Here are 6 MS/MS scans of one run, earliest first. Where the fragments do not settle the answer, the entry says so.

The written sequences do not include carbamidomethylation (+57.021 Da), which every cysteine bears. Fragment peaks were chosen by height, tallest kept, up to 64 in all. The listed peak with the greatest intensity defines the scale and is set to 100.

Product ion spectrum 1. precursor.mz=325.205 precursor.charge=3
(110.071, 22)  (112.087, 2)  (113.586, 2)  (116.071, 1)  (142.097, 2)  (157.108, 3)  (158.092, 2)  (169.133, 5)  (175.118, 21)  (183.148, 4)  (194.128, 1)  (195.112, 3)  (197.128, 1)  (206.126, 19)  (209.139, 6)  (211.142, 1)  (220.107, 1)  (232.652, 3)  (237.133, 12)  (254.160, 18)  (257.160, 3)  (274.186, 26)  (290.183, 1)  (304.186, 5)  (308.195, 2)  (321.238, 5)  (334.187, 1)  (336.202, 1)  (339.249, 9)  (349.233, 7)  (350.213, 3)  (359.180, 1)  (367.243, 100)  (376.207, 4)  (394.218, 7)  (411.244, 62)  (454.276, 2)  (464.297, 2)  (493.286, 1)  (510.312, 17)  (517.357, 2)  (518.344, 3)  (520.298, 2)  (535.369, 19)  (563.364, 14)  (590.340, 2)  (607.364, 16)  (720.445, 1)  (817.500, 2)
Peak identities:
y1 +R: 175.118
y2 +V: 274.186
y3 +H: 411.244
y3^2+: 206.126
y4 +V: 510.312
y5 +P: 607.364
y5^2+: 304.186
y6 +L: 720.445
y7 +P: 817.500
y1-18: 157.108
y1-17: 158.092
y2-17: 257.160
y3-17: 394.218
y4-17: 493.286
y5-17: 590.340
internal PV-28: 169.133
internal PL-28: 183.148
internal PV: 197.128
internal VH-28: 209.139
internal PL: 211.142
internal VH: 237.133
internal PLP: 308.195
internal PVH: 334.187
internal VHV: 336.202
imm. H: 110.071
imm. R-17: 112.087
Candidate peptides:
  [Carbamyl]-LPLPVHVR, probability 0.90
Calculated monoisotopic mass: 972.5869 Da; Explained intensity: 54%; Cleavages seen: 7 of 7; Measured neutral mass: 972.593 Da; Residues the ladder does not order: none

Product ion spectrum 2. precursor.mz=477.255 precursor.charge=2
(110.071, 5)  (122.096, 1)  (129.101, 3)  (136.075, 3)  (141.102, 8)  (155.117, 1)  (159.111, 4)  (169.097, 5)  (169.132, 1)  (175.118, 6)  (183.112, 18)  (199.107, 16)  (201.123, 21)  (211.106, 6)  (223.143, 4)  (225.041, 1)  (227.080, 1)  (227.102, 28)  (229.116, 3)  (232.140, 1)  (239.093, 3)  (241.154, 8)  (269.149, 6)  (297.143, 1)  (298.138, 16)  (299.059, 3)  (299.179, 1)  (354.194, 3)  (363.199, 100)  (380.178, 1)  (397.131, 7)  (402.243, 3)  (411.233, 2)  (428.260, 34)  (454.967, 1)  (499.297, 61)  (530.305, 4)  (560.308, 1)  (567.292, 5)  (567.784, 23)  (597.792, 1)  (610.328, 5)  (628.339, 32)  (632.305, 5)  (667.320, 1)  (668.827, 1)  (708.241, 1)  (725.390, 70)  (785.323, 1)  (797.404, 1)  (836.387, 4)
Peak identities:
y1 +R: 175.118
y2 +G: 232.140
y4 +PV: 428.260
y5 +A: 499.297
y6 +E: 628.339
y7 +P: 725.390
y7^2+: 363.199
b2 +[Acetyl]-SV: 229.116
y4-17: 411.233
y6-18: 610.328
y7-18^2+: 354.194
b2-18: 211.106
a2: 201.123
internal AP-28: 141.102
internal AP: 169.097
internal PE-28: 199.107
internal PE: 227.102
internal PEA: 298.138
Candidate peptides:
  [Acetyl]-SVPEAPVGR, probability 0.99
Calculated monoisotopic mass: 952.4978 Da; Explained intensity: 77%; Cleavages seen: 6 of 8; Measured neutral mass: 952.495 Da; Residues the ladder does not order: S1-V2, P6-V7

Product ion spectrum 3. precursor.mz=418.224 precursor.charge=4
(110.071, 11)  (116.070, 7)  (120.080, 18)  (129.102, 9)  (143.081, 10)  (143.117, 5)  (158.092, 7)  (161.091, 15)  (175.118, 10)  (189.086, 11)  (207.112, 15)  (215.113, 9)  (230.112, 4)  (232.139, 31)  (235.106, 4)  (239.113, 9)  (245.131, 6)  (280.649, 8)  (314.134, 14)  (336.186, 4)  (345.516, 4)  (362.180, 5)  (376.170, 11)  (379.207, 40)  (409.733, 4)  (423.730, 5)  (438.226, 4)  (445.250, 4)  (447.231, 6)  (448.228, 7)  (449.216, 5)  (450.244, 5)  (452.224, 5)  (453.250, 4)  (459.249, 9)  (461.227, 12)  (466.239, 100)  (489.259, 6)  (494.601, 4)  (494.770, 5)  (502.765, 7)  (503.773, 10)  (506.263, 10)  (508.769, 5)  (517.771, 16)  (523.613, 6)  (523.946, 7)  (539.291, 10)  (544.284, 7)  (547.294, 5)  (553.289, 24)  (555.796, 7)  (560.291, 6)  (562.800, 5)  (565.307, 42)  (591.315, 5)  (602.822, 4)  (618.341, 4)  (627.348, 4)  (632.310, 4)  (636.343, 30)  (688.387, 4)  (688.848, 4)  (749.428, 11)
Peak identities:
y1 +R: 175.118
y2 +G: 232.139
y3 +F: 379.207
y4 +S: 466.239
y5 +V: 565.307
y6 +A: 636.343
y7 +L: 749.428
y10^2+ +HTH: 562.800
y13^3+ +TQK: 494.601
y14^3+ +S: 523.613
b2 +TS: 189.086
b8^2+: 461.227
b9^2+ +L: 517.771
b9^3+: 345.516
b10^2+ +A: 553.289
b11^2+ +V: 602.822
y1-17: 158.092
y2-17: 215.113
y3-17: 362.180
y4-18: 448.228
y4-17: 449.216
y5-18: 547.294
b8-18^2+: 452.224
b9-18^2+: 508.769
b10-18^2+: 544.284
a2: 161.091
internal SF-28: 207.112
internal TQ: 230.112
internal SF: 235.106
internal HT: 239.113
internal HTH: 376.170
imm. H: 110.071
imm. F: 120.080
y14^3+ iso1: 523.946
Candidate peptides:
  TSTQKHTHLAVSFGR, probability 0.99
Calculated monoisotopic mass: 1668.8696 Da; Explained intensity: 72%; Cleavages seen: 10 of 14; Measured neutral mass: 1668.867 Da; Residues the ladder does not order: T3-K5, H6-H8

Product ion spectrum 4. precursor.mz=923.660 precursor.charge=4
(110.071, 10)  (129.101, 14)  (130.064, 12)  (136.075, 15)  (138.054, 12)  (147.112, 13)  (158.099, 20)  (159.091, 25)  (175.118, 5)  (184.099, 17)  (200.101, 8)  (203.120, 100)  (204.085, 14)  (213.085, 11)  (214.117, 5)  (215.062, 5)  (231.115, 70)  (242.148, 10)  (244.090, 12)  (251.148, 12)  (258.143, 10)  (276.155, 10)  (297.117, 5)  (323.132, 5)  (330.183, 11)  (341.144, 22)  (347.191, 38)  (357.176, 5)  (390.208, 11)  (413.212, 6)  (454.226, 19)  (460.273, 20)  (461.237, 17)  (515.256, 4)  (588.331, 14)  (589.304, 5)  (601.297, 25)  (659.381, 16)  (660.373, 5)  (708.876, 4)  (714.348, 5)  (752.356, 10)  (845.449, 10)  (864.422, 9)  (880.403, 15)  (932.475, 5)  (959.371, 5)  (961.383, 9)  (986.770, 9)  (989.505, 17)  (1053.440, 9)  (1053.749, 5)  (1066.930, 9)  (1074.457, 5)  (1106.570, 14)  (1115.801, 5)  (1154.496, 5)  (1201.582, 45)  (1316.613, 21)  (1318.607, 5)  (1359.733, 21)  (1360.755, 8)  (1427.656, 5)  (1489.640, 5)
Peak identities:
y1 +K: 147.112
y2 +E: 276.155
y3 +A: 347.191
y4 +I: 460.273
y5 +Q: 588.331
y7 +WA: 845.449
y8 +S: 932.475
y9 +G: 989.505
y11 +PD: 1201.582
y11^2+: 601.297
y12 +D: 1316.613
y27^2+: 1489.640
y33^3+: 1154.496
b2 +MV: 231.115
b3 +V: 330.183
b6 +GGA: 515.256
b8 +QA: 714.348
y1-18: 129.101
y2-18: 258.143
y13-18: 1427.656
a2: 203.120
internal AQ: 200.101
internal DP: 213.085
internal VGG: 214.117
internal QI: 242.148
internal AGD: 244.090
imm. H: 110.071
imm. Y: 136.075
imm. W: 159.091
Candidate peptides:
  MVVGGAQAGDAGTYHCTAAEWIQ[Deamidated]DPDGSWAQIAEK, probability 0.70
  MVVGGAQAGDAGTYHCTAAEWIQDPDGSWAQIAEK isolated at M+1, probability 0.10
  MVVGGAQ[Deamidated]AGDAGTYHCTAAEWIQDPDGSWAQIAEK, probability 0.05
Measured neutral mass: 3690.611 Da

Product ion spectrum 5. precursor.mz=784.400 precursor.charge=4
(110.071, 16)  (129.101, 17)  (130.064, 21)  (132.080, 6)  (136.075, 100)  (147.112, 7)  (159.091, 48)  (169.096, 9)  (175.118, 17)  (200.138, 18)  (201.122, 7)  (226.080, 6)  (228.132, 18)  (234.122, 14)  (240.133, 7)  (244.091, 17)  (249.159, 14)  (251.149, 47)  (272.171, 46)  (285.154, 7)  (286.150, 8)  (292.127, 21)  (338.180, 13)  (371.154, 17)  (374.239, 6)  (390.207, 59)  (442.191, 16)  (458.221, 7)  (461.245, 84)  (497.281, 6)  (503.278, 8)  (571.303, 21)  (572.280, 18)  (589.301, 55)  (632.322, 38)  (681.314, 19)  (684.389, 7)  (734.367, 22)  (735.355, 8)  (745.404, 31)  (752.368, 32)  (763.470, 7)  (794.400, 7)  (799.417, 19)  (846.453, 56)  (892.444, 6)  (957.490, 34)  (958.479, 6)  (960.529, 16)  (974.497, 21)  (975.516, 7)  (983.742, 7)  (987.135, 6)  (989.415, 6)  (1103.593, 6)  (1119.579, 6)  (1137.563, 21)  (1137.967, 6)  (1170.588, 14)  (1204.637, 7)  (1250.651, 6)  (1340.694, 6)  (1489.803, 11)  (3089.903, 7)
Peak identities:
y1 +K: 147.112
y3 +NI: 374.239
y4 +E: 503.278
y5 +E: 632.322
y6 +I: 745.404
y7 +T: 846.453
y8 +Q: 974.497
y9 +Y: 1137.563
y10 +L: 1250.651
y13 +PAA: 1489.803
b6: 734.367
b8 +IL: 960.529
y1-18: 129.101
y8-17: 957.490
y9-18: 1119.579
a2: 249.159
internal APA: 240.133
internal PSAD: 371.154
internal PSADA: 442.191
internal KDDV: 458.221
imm. Y: 136.075
Candidate peptides:
  YIKDDVILNEPSADAPAALYQTIEENIK isolated at M+1, probability 0.55
  YIKDDVILN[Deamidated]EPSADAPAALYQTIEENIK, probability 0.35
Measured neutral mass: 3133.571 Da (M+1 peak)

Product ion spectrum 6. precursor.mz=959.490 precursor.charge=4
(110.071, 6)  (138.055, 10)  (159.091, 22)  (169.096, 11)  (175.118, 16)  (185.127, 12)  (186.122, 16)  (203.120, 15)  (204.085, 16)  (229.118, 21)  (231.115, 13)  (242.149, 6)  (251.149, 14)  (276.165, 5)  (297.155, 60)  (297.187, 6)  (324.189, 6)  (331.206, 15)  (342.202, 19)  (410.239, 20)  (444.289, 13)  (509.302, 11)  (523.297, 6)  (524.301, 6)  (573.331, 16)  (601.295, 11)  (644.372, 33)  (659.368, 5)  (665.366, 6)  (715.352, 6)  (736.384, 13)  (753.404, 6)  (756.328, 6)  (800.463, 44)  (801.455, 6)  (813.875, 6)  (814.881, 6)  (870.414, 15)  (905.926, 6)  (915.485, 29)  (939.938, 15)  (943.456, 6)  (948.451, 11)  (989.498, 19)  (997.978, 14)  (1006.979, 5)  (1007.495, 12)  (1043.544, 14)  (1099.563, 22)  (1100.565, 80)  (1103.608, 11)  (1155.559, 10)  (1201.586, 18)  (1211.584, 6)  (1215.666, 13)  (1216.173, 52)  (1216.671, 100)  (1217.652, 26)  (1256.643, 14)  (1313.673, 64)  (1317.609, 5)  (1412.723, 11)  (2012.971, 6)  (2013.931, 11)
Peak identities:
y1 +R: 175.118
y3 +GV: 331.206
y4 +L: 444.289
y5 +E: 573.331
y6 +A: 644.372
y8 +GV: 800.463
y9 +D: 915.485
y10 +Q: 1043.544
y11 +G: 1100.565
y13 +GV: 1256.643
y14 +G: 1313.673
y15 +V: 1412.723
y30^3+: 1007.495
b2 +LA: 185.127
b6: 715.352
b8 +VE: 943.456
b9 +R: 1099.563
b14^2+: 813.875
b15^2+ +L: 870.414
b18 +SSV: 2012.971
b18^2+: 1006.979
b22^2+: 1211.584
b17-18^2+: 948.451
b18-18^2+: 997.978
internal PA: 169.096
internal VE: 229.118
internal QL: 242.149
internal PAQ: 297.155
internal PAQL: 410.239
internal PAQLV: 509.302
imm. W: 159.091
Candidate peptides:
  LAASWWVERPEDGELSSVPAQLVGGVGQDGVAELGVR isolated at M+1, probability 0.90
Calculated monoisotopic mass: 3832.9384 Da; Explained intensity: 56%; Cleavages seen: 20 of 36; Measured neutral mass: 3833.931 Da (M+1 peak); Residues the ladder does not order: L1-A2, A3-W6, P10-E14, S16-V18, P19-L22, G25-V26, G30-V31, G35-V36

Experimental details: Organism: Homo sapiens. Protease: trypsin. Fragmentation by HCD.